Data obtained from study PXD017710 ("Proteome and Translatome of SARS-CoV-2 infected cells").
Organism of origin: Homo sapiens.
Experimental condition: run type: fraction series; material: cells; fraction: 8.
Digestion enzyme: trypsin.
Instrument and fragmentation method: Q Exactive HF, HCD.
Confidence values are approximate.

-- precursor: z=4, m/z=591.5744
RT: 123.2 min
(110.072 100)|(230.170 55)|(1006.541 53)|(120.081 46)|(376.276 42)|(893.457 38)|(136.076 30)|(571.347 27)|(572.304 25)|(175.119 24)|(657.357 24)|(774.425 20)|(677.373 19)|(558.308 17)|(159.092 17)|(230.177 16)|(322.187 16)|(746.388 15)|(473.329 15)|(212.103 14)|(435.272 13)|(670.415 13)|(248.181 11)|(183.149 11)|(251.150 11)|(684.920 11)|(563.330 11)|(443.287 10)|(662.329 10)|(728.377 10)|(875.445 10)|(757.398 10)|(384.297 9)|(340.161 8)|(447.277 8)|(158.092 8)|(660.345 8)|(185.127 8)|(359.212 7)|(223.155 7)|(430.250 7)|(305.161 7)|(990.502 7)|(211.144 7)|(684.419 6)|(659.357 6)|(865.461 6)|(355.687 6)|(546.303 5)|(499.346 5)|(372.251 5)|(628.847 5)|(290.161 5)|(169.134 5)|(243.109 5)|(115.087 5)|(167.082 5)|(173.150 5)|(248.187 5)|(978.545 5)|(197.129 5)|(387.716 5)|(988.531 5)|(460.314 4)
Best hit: [+229.1629]-EAQTSFLHLGYLPNQLFR (confidence 0.99)
Modified residues: a TMT 6/10/11-plex tag on the N-terminus
Molecular formula: C107[13C]4H168N27[15N]O29
Theoretical neutral mass: 2362.2637 Da
Precursor error: +2.0 ppm
Cleavages seen: 16 of 17
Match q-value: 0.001
Species: Homo sapiens
Precursor neutral mass: 2362.268 Da
Interpreted peaks:
(110.072 100) "H immonium"|(230.170 55) "intact tag"|(1006.541 53) "b7"|(120.081 46) "F immonium"|(376.276 42) "?"|(893.457 38) "b6"|(136.076 30) "Y immonium"|(571.347 27) "?"|(572.304 25) "b8(2+)"|(175.119 24) "y1"|(657.357 24) "b10(2+)"|(774.425 20) "y6"|(677.373 19) "y5"|(558.308 17) "b3"|(159.092 17) "?"|(230.177 16) "?"|(322.187 16) "y2"|(746.388 15) "b5"|(473.329 15) "?"|(212.103 14) "internal-PN"|(435.272 13) "y3"|(670.415 13) "?"|(248.181 11) "?"|(183.149 11) "internal-LP-CO"|(251.150 11) "internal-LH"|(684.920 11) "?"|(563.330 11) "y4"|(443.287 10) "?"|(662.329 10) "?"|(728.377 10) "b5-H2O"|(875.445 10) "b6-H2O"|(757.398 10) "y6-NH3"|(384.297 9) "?"|(340.161 8) "internal-PNQ"|(447.277 8) "?"|(158.092 8) "y1-NH3"|(660.345 8) "y5-NH3"|(185.127 8) "?"|(359.212 7) "b1"|(223.155 7) "internal-LH-CO"|(430.250 7) "b2"|(305.161 7) "y2-NH3"|(990.502 7) "?"|(211.144 7) "internal-LP"|(684.419 6) "?"|(659.357 6) "b4"|(865.461 6) "a6"|(355.687 6) "?"|(546.303 5) "y4-NH3"|(499.346 5) "?"|(372.251 5) "?"|(628.847 5) "b9(2+)"|(290.161 5) "?"|(169.134 5) "?"|(243.109 5) "internal-NQ"|(115.087 5) "?"|(167.082 5) "?"|(173.150 5) "?"|(248.187 5) "?"|(978.545 5) "a7"|(197.129 5) "?"|(387.716 5) "y6(2+)"|(988.531 5) "b7-H2O"|(460.314 4) "?"